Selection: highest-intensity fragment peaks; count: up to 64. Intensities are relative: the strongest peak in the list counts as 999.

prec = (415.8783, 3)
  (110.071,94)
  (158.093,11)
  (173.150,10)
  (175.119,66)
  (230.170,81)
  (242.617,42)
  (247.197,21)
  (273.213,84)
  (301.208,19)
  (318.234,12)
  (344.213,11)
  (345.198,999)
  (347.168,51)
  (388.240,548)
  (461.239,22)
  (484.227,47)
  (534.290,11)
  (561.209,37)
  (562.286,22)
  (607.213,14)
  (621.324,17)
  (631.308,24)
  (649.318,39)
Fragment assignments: Imm-H 110.071 | y1-NH3 158.093 | y1 175.119 | cleaved tag 230.170 | y4 2+ 242.617 | a1 273.213 | b1 301.208 | y3 347.168 | b2 461.239 | y4 484.227 | a3 534.290 | b3 562.286 | a4 621.324 | b4-H2O 631.308 | b4 649.318
Top hit: [TMT6plex]-AC[Carbamidomethyl]TSIHGDR
Probability: 0.99
PTMs: a TMT 6/10/11-plex tag on the N-terminus and carbamidomethylation on C2
Chemical formula: C47[13C]4H85N16[15N]O17S
Calculated mass: 1244.6135 Da
Matched intensity: 28%
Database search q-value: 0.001
Specificity: one end was not made by the enzyme
Order taken from the database: G7-D8

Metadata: Organism(s): Homo sapiens. Conditions of this sample: material: esophageal biopsy; multiplexed: Barrett's esophagus, paired adjacent normal and non-Barrett's control biopsies. Digestion enzyme: trypsin. MS/MS acquired on Q Exactive HF-X. Fragments with a clear isotope pattern were recalculated as singly charged ions.